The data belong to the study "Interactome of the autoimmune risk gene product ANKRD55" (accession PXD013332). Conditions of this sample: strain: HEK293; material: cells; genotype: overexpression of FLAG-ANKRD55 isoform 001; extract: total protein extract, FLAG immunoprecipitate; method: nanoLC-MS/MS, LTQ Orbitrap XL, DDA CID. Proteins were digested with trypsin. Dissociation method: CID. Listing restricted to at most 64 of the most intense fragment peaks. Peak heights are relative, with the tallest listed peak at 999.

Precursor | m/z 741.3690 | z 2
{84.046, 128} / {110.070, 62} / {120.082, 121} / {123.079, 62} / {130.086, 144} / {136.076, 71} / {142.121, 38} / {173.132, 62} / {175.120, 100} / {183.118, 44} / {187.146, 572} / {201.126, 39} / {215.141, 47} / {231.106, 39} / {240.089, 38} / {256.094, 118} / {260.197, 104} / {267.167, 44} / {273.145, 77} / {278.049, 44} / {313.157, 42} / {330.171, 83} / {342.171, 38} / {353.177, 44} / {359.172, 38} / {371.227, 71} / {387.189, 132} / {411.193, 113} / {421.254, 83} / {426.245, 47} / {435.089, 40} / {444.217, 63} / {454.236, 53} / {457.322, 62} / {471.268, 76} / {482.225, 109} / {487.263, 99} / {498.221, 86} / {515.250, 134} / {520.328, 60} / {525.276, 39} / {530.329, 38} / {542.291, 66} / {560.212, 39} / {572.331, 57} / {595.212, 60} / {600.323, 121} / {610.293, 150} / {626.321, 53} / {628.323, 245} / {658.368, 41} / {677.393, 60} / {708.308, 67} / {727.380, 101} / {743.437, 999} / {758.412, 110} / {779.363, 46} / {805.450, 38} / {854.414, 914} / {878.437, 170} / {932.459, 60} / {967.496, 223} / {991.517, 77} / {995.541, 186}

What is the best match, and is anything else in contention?
1. GSELQLPFQAC(triox)LK [fairly high]

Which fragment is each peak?
84.046 E-H2O immonium; 120.082 F immonium; 130.086 y(1)-NH3+; 256.094 b(3)-H2O+; 260.197 y(2)+; 387.189 b(4)+; 411.193 y(3)+; 482.225 y(4)+; 498.221 b(5)-NH3+; 515.250 b(5)+; 610.293 y(5)+; 628.323 b(6)+; 708.308 internal PFQAC(triox)L; 854.414 y(7)+; 967.496 y(8)+

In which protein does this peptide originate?
Pre-mRNA-processing-splicing factor 8 (PRPF8, Q6P2Q9), residues 1886 to 1898.

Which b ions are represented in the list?
b4, b5 and b6.

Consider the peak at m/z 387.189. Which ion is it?
m/z 387.189, ion b(4)+, the first 4 residues (GSEL), charge 1+.

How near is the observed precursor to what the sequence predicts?
The expected m/z is 741.3689, making the error +0.2 ppm.